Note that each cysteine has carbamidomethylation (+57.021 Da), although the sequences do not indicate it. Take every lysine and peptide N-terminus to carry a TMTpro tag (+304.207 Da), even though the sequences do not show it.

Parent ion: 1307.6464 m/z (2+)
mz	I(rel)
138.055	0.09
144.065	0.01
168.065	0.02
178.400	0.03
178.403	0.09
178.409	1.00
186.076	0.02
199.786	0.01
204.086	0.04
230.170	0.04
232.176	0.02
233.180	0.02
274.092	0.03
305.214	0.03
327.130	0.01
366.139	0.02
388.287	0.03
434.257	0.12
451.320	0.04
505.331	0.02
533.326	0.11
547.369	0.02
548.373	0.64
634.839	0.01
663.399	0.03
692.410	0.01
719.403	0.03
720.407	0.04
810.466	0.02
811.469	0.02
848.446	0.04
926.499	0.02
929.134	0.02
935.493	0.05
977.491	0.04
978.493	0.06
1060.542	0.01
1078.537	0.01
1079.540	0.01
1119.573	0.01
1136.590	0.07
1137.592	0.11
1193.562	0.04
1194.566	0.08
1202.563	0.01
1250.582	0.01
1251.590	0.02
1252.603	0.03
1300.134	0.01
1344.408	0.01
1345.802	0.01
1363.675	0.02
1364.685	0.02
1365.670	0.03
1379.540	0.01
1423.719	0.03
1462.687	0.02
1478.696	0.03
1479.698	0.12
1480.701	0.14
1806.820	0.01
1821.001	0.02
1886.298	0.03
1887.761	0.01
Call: EVWEETDGLDPNDFDPK
How sure: 99%
Competing matches: none
Calculated mass: 2613.2732 Da
Backbone bonds with an ion: 14 of 16
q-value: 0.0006
From protein: Nucleobindin-2 (NUCB2, P80303)
Position in protein: 231-247
Order not fixed by the main ion series: P11-D13
Identified fragments: 451.320 -> y1, 548.373 -> y2, 663.399 -> y3, 810.466 -> y4, 1136.590 -> y7, 434.257 -> b1, 533.326 -> b2, 719.403 -> b3, 848.446 -> b4, 977.491 -> b5, 1078.537 -> b6, 1193.562 -> b7, 1250.582 -> b8, 1363.675 -> b9, 1478.696 -> b10, 1119.573 -> y7-NH3, 505.331 -> a2, 327.130 -> internal DPN, 305.214 -> tag ion, 1079.540 -> b6 13C, 1251.590 -> b8 13C, 1252.603 -> b8 13C2, 1364.685 -> b9 13C

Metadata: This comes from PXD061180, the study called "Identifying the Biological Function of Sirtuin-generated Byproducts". The sample was sourced from Homo sapiens. Enzyme: trypsin. These are HCD spectra acquired on Orbitrap Fusion Lumos.